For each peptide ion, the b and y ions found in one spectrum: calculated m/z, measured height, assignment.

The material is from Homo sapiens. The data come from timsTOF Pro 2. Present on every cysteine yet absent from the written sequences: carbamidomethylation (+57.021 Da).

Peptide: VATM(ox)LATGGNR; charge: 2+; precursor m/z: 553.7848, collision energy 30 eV
403.20 100 y4
504.25 73 y5
532.28 99 b5
575.29 70 y6
603.32 33 b6
688.37 42 y7
835.41 76 y8
936.46 43 y9
1007.49 77 y10

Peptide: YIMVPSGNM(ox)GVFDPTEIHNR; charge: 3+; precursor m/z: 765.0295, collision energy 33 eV
277.15 49 b2
408.20 100 b3
507.26 66 b4
668.35 55 y5
801.87 51 y14++
866.45 41 y7
893.91 45 y16++
943.45 34 y17++
1008.97 71 y18++
1009.45 44 b9
1165.54 39 b11

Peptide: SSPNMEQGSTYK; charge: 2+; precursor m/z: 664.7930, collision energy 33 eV
310.18 98 y2
517.21 100 b5
555.28 77 y5
812.38 97 y7
943.42 27 y8

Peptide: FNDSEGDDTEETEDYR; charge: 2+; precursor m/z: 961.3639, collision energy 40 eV
453.21 73 y3
464.18 78 b4
582.25 30 y4
593.22 41 b5
683.30 36 y5
812.34 100 y6
880.30 77 b8
941.38 22 y7
1042.43 57 y8
1157.46 54 y9
1272.49 42 y10
1329.51 49 y11
1458.55 33 y12

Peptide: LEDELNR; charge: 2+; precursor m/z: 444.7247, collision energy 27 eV
243.13 57 b2
358.16 47 b3
402.25 14 y3
531.29 70 y4
646.32 50 y5
775.36 100 y6

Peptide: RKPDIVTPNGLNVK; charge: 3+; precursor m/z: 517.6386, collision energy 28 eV
249.15 69 b4++
305.69 71 b5++
355.22 76 b6++
371.22 87 y7++
405.75 45 b7++
497.28 74 b4
530.33 55 y5
596.35 48 b11++
610.37 25 b5
644.37 32 y6
709.44 24 b6
741.43 100 y7
810.48 46 b7
842.47 60 y8
941.54 34 y9

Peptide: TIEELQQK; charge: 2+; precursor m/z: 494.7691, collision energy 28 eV
215.14 5 b2
275.17 10 y2
344.18 6 b3
403.23 11 y3
473.22 7 b4
516.31 30 y4
586.31 5 b5
645.36 26 y5
714.37 5 b6
774.40 100 y6
887.48 8 y7